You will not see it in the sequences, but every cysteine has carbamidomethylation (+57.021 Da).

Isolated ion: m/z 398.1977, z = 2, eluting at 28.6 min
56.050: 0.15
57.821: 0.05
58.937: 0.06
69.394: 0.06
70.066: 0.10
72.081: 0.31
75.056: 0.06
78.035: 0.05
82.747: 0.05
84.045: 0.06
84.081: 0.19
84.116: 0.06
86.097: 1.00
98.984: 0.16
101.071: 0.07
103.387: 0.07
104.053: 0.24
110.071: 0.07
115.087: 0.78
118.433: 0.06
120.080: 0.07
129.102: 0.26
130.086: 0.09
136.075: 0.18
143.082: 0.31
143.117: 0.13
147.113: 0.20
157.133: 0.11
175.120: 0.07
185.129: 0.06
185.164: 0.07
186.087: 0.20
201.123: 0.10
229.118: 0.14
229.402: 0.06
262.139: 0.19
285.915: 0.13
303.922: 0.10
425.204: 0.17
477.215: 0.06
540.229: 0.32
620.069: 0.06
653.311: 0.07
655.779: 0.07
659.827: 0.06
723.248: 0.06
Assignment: AAIDYDK - secure, 99%
PTMs: none; Elemental formula: C35H54N8O13; Monoisotopic mass: 794.3810 Da; Precursor error: -0.2 ppm; Matched intensity: 60%; Cleavages seen: 5 of 6; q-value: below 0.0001; Source protein: L-aspartate/L-glutamate permease (BATR1942_15180, A0ABN3ZE36); Residues: 514-520; Measured neutral mass: 794.381 Da; Stretches of unproven order: none
Labelled peaks:
56.050: 0.15 [n/a]
57.821: 0.05 [n/a]
58.937: 0.06 [n/a]
69.394: 0.06 [n/a]
70.066: 0.10 [n/a]
72.081: 0.31 [n/a]
75.056: 0.06 [n/a]
78.035: 0.05 [n/a]
82.747: 0.05 [n/a]
84.045: 0.06 [n/a]
84.081: 0.19 [imm K-NH3]
84.116: 0.06 [n/a]
86.097: 1.00 [imm L/I]
98.984: 0.16 [n/a]
101.071: 0.07 [n/a]
103.387: 0.07 [n/a]
104.053: 0.24 [n/a]
110.071: 0.07 [n/a]
115.087: 0.78 [a(2)]
118.433: 0.06 [n/a]
120.080: 0.07 [n/a]
129.102: 0.26 [y(1)-H2O]
130.086: 0.09 [y(1)-NH3]
136.075: 0.18 [imm Y]
143.082: 0.31 [b(2)]
143.117: 0.13 [n/a]
147.113: 0.20 [y(1)]
157.133: 0.11 [int. AI-CO]
175.120: 0.07 [n/a]
185.129: 0.06 [int. AI]
185.164: 0.07 [n/a]
186.087: 0.20 [n/a]
201.123: 0.10 [int. ID-CO]
229.118: 0.14 [int. ID]
229.402: 0.06 [n/a]
262.139: 0.19 [y(2)]
285.915: 0.13 [n/a]
303.922: 0.10 [n/a]
425.204: 0.17 [y(3)]
477.215: 0.06 [n/a]
540.229: 0.32 [y(4)]
620.069: 0.06 [n/a]
653.311: 0.07 [y(5)]
655.779: 0.07 [n/a]
659.827: 0.06 [n/a]
723.248: 0.06 [n/a]

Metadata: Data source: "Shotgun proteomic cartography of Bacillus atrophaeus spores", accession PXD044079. This sample is of Bacillus atrophaeus ATCC 9372 origin. Proteins were proteolysed with trypsin. Spectra were acquired on Q Exactive HF.